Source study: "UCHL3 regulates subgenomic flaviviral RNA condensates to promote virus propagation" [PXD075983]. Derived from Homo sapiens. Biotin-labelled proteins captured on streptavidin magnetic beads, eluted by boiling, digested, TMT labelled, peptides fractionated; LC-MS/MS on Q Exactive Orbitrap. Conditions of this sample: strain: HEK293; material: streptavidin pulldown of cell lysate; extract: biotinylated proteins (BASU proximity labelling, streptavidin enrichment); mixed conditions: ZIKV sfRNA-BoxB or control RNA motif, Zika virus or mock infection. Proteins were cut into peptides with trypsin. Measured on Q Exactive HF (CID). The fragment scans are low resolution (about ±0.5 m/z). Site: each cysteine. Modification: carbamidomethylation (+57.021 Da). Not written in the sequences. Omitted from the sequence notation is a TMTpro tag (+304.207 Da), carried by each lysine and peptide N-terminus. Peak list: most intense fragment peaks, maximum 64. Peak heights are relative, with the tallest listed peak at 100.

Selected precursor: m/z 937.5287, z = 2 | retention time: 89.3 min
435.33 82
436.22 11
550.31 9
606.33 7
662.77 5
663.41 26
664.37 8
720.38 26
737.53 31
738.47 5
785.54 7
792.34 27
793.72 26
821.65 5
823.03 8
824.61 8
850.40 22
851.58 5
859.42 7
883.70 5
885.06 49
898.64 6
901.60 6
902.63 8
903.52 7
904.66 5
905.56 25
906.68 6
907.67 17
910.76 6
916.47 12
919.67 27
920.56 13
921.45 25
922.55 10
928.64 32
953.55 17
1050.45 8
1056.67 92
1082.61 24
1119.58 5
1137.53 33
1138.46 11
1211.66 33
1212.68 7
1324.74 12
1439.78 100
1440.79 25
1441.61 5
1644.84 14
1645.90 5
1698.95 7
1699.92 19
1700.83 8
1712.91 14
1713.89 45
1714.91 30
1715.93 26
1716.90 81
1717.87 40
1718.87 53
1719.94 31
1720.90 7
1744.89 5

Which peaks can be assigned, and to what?
435.33 = y3 | 436.22 = y3 M+1 | 550.31 = y4 | 606.33 = b5(2+) | 663.41 = y5 | 664.37 = y5 M+1 | 720.38 = b7(2+) | 737.53 = b1 | 738.47 = b1 M+1 | 792.34 = y6 | 824.61 = b2 | 850.40 = b9(2+) | 921.45 = y7 | 922.55 = y7 M+1 | 928.64 = parent-18(2+) | 953.55 = b3 | 1050.45 = y8 | 1082.61 = b4 | 1119.58 = y9-18 | 1137.53 = y9 | 1138.46 = y9 M+1 | 1211.66 = b5 | 1212.68 = b5 M+1 | 1324.74 = b6 | 1439.78 = b7 | 1440.79 = b7 M+1 | 1699.92 = b9 | 1700.83 = b9 M+1

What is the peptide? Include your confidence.
KSEEEIDFLR
ID confidence: 0.99
Alternative assignments: nothing close

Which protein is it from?
Eukaryotic translation initiation factor 3 subunit L (EIF3L, Q9Y262), residues 207 to 216.